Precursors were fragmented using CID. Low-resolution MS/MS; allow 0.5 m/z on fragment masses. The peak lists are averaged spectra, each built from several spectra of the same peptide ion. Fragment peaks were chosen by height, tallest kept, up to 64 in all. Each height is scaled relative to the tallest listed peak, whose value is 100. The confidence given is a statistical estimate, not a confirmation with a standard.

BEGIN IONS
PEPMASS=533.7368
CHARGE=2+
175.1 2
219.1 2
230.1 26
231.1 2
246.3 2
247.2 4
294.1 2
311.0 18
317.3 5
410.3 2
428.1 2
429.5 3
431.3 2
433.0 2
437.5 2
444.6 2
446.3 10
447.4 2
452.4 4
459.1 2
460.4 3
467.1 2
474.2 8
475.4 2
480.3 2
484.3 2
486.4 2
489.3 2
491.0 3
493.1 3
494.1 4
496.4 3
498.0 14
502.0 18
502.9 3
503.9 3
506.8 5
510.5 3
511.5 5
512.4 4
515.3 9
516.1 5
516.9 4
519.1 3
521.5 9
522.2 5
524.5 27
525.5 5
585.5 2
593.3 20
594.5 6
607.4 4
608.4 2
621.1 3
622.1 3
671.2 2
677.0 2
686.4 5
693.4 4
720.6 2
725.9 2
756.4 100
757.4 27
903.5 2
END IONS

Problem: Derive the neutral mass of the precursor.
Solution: By the relation M = (m/z − 1.00728) × 2, M is 1065.459 Da.

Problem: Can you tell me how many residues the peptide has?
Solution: It contains 8 residues.

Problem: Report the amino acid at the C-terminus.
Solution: Arginine (R).

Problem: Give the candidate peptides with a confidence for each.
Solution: {"YM[Oxidation]YFEAAR": "99%"}

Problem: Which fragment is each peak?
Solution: y6 at 756.4, y6 13C at 757.4, parent-H2O^2 at 524.5, y5 at 593.3, b2 at 311.0, y4 at 446.3, b3 at 474.2, y3 at 317.3, b3 13C at 475.4, y7 at 903.5, y1 at 175.1, y2 at 246.3, y4 13C at 447.4